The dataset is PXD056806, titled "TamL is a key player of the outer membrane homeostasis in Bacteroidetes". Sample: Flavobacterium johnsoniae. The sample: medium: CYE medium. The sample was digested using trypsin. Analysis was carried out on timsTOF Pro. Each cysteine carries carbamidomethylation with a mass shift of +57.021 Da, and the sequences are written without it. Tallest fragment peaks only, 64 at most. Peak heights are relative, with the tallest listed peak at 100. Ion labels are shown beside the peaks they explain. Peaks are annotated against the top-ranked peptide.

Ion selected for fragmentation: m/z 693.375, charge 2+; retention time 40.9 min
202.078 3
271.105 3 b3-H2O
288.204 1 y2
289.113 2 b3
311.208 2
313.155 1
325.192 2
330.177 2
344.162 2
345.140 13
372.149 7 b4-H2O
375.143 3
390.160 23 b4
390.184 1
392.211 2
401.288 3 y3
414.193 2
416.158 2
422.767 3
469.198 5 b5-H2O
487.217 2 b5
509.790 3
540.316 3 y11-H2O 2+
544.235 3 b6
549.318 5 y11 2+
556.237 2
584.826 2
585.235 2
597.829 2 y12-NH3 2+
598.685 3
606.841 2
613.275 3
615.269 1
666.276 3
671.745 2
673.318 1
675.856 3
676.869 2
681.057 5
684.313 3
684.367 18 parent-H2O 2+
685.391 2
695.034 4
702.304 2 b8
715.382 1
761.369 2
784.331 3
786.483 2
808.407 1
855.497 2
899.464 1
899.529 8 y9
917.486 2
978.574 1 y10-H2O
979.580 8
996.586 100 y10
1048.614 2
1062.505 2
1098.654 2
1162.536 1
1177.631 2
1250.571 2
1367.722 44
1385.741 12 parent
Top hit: SSNTPGGTPSVIIR
Estimated confidence: near certain
Mods: none
Intensity explained: 56%
Cleavages seen: 7 of 13
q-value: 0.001
Protein: TonB-linked outer membrane protein, SusC/RagA family (SAMN05444388_10450, A0A1M5M556)
Specificity: one end was not made by the enzyme